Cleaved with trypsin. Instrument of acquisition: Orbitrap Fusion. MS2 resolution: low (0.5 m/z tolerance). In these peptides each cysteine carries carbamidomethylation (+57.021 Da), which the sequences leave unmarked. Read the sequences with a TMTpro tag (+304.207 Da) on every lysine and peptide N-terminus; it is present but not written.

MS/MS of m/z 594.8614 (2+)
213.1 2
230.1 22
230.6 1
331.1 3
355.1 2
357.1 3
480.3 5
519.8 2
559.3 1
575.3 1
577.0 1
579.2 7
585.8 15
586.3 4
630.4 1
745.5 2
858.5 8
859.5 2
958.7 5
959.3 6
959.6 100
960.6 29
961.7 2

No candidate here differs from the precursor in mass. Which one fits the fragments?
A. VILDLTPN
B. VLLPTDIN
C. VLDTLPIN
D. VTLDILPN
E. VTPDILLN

VILDLTPN, listed as A.

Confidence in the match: very high
Explained peaks: y2-NH3 213.1 | y2 230.1 | y3 331.1 | p-H2O²⁺ 585.8 | b3 630.4 | b4 745.5 | b5 858.5 | b5+i 859.5 | b6 959.6 | b6+i 960.6